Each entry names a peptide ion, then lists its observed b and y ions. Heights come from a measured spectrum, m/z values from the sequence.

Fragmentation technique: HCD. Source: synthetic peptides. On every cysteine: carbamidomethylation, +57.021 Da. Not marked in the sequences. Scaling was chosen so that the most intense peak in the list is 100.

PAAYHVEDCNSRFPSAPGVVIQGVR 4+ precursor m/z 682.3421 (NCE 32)
- 169.097 ... 13 b2
- 175.119 ... 22 y1
- 240.134 ... 20 b3
- 270.632 ... 7 b5(2+)
- 286.679 ... 9 y5(2+)
- 320.166 ... 4 b6(2+)
- 331.209 ... 35 y3
- 336.214 ... 3 y6(2+)
- 384.687 ... 2 b7(2+)
- 403.198 ... 7 b4
- 459.267 ... 76 y4
- 462.785 ... 39 y9(2+)
- 467.539 ... 4 b12(3+)
- 516.561 ... 6 b13(3+)
- 540.257 ... 25 b5
- 572.352 ... 100 y5
- 577.923 ... 6 b15(3+)
- 601.602 ... 5 b16(3+)
- 639.325 ... 14 b6
- 652.960 ... 6 b18(3+)
- 671.420 ... 71 y6
- 700.804 ... 6 b12(2+)
- 768.367 ... 7 b7
- 774.338 ... 14 b13(2+)
- 775.390 ... 14 y21(3+)
- 827.510 ... 33 y8
- 842.468 ... 6 y16(2+)
- 866.381 ... 18 b15(2+)
- 883.394 ... 6 b8
- 901.899 ... 51 b16(2+)
- 922.483 ... 8 y17(2+)
- 924.562 ... 17 y9
- 978.937 ... 49 b18(2+)
- 1028.471 ... 24 b19(2+)
- 1044.518 ... 8 y19(2+)
- 1078.005 ... 9 b20(2+)
- 1400.601 ... 3 b12

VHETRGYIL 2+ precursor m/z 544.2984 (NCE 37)
- 132.102 ... 12 y1
- 237.135 ... 62 b2
- 245.186 ... 5 y2
- 312.167 ... 1 b5(2+)
- 340.677 ... 4 b6(2+)
- 366.177 ... 9 b3
- 422.209 ... 12 b7(2+)
- 467.225 ... 1 b4
- 478.751 ... 2 b8(2+)
- 494.764 ... 61 y8(2+)
- 621.372 ... 4 y5
- 623.326 ... 2 b5
- 680.347 ... 4 b6
- 722.420 ... 46 y6
- 843.411 ... 13 b7
- 851.462 ... 100 y7
- 956.495 ... 2 b8
- 988.521 ... 10 y8

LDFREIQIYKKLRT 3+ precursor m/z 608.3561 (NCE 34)
- 120.066 ... 13 y1
- 229.118 ... 12 b2
- 276.167 ... 11 y2
- 323.224 ... 11 y5(2+)
- 331.169 ... 8 b5(2+)
- 389.251 ... 33 y3
- 404.756 ... 30 y6(2+)
- 451.740 ... 20 b7(2+)
- 461.298 ... 8 y7(2+)
- 508.282 ... 6 b8(2+)
- 517.346 ... 99 y4
- 525.327 ... 4 y8(2+)
- 581.869 ... 5 y9(2+)
- 645.441 ... 100 y5
- 661.330 ... 28 b5
- 774.414 ... 47 b6
- 797.975 ... 21 y12(2+)
- 808.504 ... 91 y6
- 855.489 ... 28 y13(2+)
- 902.473 ... 73 b7
- 921.588 ... 31 y7
- 1015.557 ... 33 b8
- 1049.647 ... 6 y8
- 1178.620 ... 11 b9

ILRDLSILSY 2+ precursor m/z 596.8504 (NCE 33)
- 182.081 ... 60 y1
- 227.175 ... 2 b2
- 269.113 ... 84 y2
- 306.197 ... 1 b5(2+)
- 349.713 ... 2 b6(2+)
- 382.197 ... 5 y3
- 383.277 ... 2 b3
- 406.255 ... 3 b7(2+)
- 462.797 ... 1 b8(2+)
- 495.281 ... 1 y4
- 498.303 ... 4 b4
- 506.314 ... 5 b9(2+)
- 611.388 ... 4 b5
- 698.420 ... 37 b6
- 811.504 ... 100 b7
- 924.588 ... 75 b8
- 966.525 ... 2 y8
- 1011.620 ... 19 b9
- 1079.609 ... 1 y9

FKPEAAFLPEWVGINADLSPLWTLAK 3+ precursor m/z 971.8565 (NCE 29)
- 147.113 ... 18 y1
- 218.150 ... 23 y2
- 276.171 ... 23 b2
- 331.234 ... 16 y3
- 432.282 ... 47 y4
- 452.750 ... 7 b8(2+)
- 618.361 ... 32 y5
- 644.340 ... 27 b6
- 658.837 ... 6 b11(2+)
- 708.372 ... 6 b12(2+)
- 793.424 ... 10 b14(2+)
- 828.498 ... 100 y7
- 904.493 ... 43 b8
- 915.530 ... 90 y8
- 943.478 ... 7 b17(2+)
- 1028.614 ... 38 y9
- 1130.588 ... 8 b10
- 1143.641 ... 67 y10
- 1214.678 ... 31 y11
- 1328.721 ... 26 y12

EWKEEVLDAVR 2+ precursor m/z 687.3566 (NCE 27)
- 175.119 ... 14 y1
- 274.187 ... 4 y2
- 316.129 ... 12 b2
- 345.224 ... 35 y3
- 444.224 ... 6 b3
- 460.251 ... 21 y4
- 529.796 ... 100 y9(2+)
- 550.767 ... 1 b9(2+)
- 573.267 ... 7 b4
- 573.336 ... 36 y5
- 622.835 ... 46 y10(2+)
- 672.404 ... 40 y6
- 702.309 ... 7 b5
- 801.446 ... 60 y7
- 914.462 ... 2 b7
- 930.489 ... 99 y8
- 1029.489 ... 4 b8
- 1058.584 ... 33 y9
- 1100.526 ... 1 b9
- 1199.594 ... 1 b10

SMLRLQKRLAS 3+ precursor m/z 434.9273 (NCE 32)
- 106.050 ... 11 y1
- 177.087 ... 1 y2
- 219.080 ... 3 b2
- 287.687 ... 1 y5(2+)
- 365.207 ... 1 b6(2+)
- 446.272 ... 5 y4
- 486.309 ... 9 y8(2+)
- 488.265 ... 2 b4
- 507.305 ... 3 b8(2+)
- 542.851 ... 100 y9(2+)
- 563.848 ... 1 b9(2+)
- 574.367 ... 5 y5
- 599.366 ... 3 b10(2+)
- 601.349 ... 1 b5
- 608.371 ... 34 y10(2+)
- 702.426 ... 2 y6
- 815.510 ... 4 y7

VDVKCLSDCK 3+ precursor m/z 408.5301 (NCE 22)
- 147.113 ... 1 y1
- 211.589 ... 1 y3(2+)
- 215.103 ... 13 b2
- 221.637 ... 1 b4(2+)
- 255.105 ... 1 y4(2+)
- 301.652 ... 1 b5(2+)
- 307.143 ... 19 y2
- 311.647 ... 1 y5(2+)
- 314.171 ... 1 b3
- 358.194 ... 1 b6(2+)
- 391.662 ... 1 y6(2+)
- 401.710 ... 1 b7(2+)
- 422.170 ... 5 y3
- 442.266 ... 1 b4
- 455.710 ... 16 y7(2+)
- 459.223 ... 1 b8(2+)
- 505.244 ... 50 y8(2+)
- 509.202 ... 13 y4
- 562.757 ... 100 y9(2+)
- 602.297 ... 2 b5
- 622.286 ... 3 y5
- 715.381 ... 1 b6
- 782.317 ... 8 y6
- 910.412 ... 2 y7
- 917.440 ... 1 b8

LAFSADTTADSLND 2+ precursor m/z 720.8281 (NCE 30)
- 134.045 ... 10 y1
- 185.128 ... 25 b2
- 248.088 ... 100 y2
- 332.197 ... 13 b3
- 361.172 ... 7 y3
- 419.229 ... 9 b4
- 490.266 ... 6 b5
- 605.293 ... 21 b6
- 706.341 ... 9 b7
- 807.388 ... 11 b8
- 878.425 ... 7 b9
- 993.452 ... 15 b10
- 1080.484 ... 12 b11

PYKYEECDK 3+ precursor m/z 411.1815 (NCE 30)
- 147.113 ... 64 y1
- 261.123 ... 10 b2
- 262.140 ... 13 y2
- 422.163 ... 39 y6(2+)
- 422.170 ... 39 y3
- 486.211 ... 47 y7(2+)
- 567.742 ... 32 y8(2+)
- 680.256 ... 27 y5
- 843.319 ... 100 y6
- 971.414 ... 8 y7